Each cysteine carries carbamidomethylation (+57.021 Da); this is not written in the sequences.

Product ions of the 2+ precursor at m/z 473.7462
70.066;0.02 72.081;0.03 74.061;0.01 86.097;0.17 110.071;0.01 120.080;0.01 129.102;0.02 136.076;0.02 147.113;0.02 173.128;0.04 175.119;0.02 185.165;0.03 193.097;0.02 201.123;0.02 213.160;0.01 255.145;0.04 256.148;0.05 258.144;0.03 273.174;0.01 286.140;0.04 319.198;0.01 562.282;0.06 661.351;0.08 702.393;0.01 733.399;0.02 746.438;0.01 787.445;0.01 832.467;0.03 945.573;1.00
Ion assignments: 147.113 is y1 +K | 319.198 is y3 +TA | 562.282 is y5 +NE | 661.351 is y6 +V | 286.140 is b3 +[Formyl]-SGL | 129.102 is y1-H2O | 201.123 is y2-NH3 | 258.144 is a3 | 72.081 is Imm-V | 74.061 is Imm-T | 86.097 is Imm-L/I
Hits: {"[Formyl]-SGLVNETAK": "fair, 70%", "S[Formyl]GLVNETAK": "speculative, 15%"}
Measured neutral mass: 945.478 Da

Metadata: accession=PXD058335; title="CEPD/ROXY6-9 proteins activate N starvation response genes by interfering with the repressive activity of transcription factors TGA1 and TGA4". The sample was obtained from Arabidopsis thaliana. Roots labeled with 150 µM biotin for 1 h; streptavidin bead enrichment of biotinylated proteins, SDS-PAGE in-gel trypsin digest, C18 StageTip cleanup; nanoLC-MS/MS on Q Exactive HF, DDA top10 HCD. Recorded for this sample: strain: Col-0; material: root; treatment: biotin 150 µM, 1 h; extract: streptavidin pull-down of biotinylated proteins. Enzymatic digestion was performed using trypsin. These spectra were measured on Q Exactive HF. Fragment peaks have been charge-reduced to 1+ wherever their charge could be determined.